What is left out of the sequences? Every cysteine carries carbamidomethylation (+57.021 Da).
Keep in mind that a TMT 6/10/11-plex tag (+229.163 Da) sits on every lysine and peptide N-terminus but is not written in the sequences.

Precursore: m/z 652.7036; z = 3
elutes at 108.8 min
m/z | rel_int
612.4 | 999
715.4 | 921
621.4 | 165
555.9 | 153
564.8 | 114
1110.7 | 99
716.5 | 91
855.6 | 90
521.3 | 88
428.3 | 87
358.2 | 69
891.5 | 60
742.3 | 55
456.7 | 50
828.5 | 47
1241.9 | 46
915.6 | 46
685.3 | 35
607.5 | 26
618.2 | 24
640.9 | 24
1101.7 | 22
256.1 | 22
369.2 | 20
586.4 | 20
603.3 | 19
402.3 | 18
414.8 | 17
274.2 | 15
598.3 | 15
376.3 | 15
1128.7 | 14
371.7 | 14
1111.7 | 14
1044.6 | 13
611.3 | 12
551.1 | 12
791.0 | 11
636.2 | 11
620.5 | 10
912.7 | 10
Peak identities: 618.2 y5, 715.4 y6 +P, 828.5 y7 +I, 915.6 y8 +S, 1044.6 y9 +E, 1101.7 y10 +G, 685.3 b5, 742.3 b6 +G, 855.6 b7 +I, 428.3 b7²⁺, 912.7 b8 +G, 456.7 b8²⁺, 521.3 b9²⁺ +E, 1128.7 b10 +S, 564.8 b10²⁺, 1241.9 b11 +I, 621.4 b11²⁺, 891.5 b16²⁺, 256.1 y2-H2O, 1110.7 b10-H2O, 555.9 b10-H2O²⁺, 612.4 b11-H2O²⁺, 716.5 y6 iso1, 1111.7 b10-H2O iso1
ID: VGTVVGIGESIPSEQVR
Confidence in the match: 0.99
Alternatives: nothing close
Elemental formula: C82[13C]4H147N22[15N]O28
Monoisotopic mass: 1955.0890 Da
Intensity explained: 91%
Observed mass: 1955.089 Da
Residues the ladder does not order: V1-V5, S13-V16

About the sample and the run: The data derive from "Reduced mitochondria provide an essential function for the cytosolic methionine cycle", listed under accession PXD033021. Sample organism: Paratrimastix pyriformis. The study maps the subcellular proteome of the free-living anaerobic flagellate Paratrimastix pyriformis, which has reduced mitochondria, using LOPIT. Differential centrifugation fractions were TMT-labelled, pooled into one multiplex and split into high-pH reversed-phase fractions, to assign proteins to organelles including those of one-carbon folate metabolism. Experimental condition: material: cells; tmt channels: differential centrifugation subcellular fractions (LOPIT). Digestion protease: trypsin. Peptides were fragmented with CID and the spectra were recorded on Orbitrap Fusion. Fragment tolerance: 0.5 m/z.